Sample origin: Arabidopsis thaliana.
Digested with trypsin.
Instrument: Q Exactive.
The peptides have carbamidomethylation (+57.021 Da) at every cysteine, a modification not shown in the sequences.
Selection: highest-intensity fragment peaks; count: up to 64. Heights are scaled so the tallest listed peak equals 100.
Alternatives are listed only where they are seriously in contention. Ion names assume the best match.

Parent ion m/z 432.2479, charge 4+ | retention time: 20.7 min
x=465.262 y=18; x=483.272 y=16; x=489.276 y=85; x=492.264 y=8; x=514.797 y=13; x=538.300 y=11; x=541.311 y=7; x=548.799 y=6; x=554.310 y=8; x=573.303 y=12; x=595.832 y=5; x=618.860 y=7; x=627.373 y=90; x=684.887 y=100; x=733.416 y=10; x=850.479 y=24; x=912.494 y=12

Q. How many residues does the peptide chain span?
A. A total of 15 residues.

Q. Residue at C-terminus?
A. R, arginine.

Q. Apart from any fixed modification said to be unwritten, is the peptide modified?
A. No.

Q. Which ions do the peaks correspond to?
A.
- 573.303: y5
- 465.262: y8²⁺ +TVR
- 514.797: y9²⁺ +V
- 627.373: y11²⁺ +KP
- 684.887: y12²⁺ +D
- 733.416: y13²⁺ +P
- 489.276: y13³⁺
- 538.300: y14³⁺ +F
- 912.494: y8-NH3
- 618.860: y11-NH3²⁺

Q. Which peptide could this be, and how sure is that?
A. {"IFPDKPVTVRPAETR": "99%"}

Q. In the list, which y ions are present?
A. y5, y8, y9, y11, y12, y13 and y14.

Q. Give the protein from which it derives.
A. Large ribosomal subunit protein uL16c (rpl16, P56793), residues 68 to 82.

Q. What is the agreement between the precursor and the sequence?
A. With a calculated m/z of 432.2466, the error comes to +3.0 ppm.

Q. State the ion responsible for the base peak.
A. The peak at m/z 684.887 is y12²⁺: the last 12 residues (DKPVTVRPAETR), charge 2+.